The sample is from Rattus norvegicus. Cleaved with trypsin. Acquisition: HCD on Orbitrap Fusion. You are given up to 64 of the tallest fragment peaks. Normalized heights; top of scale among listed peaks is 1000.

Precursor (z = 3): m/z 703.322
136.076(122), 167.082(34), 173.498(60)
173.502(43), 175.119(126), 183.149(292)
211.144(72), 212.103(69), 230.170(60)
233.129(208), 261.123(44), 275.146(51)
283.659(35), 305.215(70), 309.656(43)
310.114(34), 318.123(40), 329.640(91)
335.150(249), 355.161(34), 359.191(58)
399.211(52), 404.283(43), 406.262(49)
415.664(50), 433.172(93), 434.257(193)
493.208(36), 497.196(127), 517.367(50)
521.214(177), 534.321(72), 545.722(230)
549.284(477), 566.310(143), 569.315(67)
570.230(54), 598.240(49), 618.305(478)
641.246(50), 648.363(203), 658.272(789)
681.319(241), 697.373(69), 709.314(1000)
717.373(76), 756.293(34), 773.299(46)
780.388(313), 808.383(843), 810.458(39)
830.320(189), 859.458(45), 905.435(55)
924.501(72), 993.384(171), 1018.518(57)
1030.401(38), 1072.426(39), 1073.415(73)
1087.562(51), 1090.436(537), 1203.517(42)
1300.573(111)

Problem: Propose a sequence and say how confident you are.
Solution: (+304.21)-EDC(+57.02)VPLPYGDHGEC(+57.02)R (high)

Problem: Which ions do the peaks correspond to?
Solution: 136.076 is imm(Y), 175.119 is y1, 183.149 is PL-CO internal, 211.144 is PL internal, 233.129 is PY-CO internal, 261.123 is PY internal, 305.215 is tag ion, 310.114 is GDH internal, 318.123 is y2-NH3, 329.640 is y5++, 335.150 is y2, 406.262 is a1, 415.664 is y7++, 433.172 is PYGD internal, 434.257 is b1, 497.196 is y8++, 521.214 is y4, 545.722 is y9++, 549.284 is b2, 570.230 is PYGDH internal, 641.246 is y5-NH3, 658.272 is y5, 681.319 is a3, 709.314 is b3, 773.299 is y6, 780.388 is a4, 808.383 is b4, 830.320 is y7, 905.435 is b5, 993.384 is y8, 1018.518 is b6, 1072.426 is y9-H2O, 1073.415 is y9-NH3, 1090.436 is y9, 1203.517 is y10, 1300.573 is y11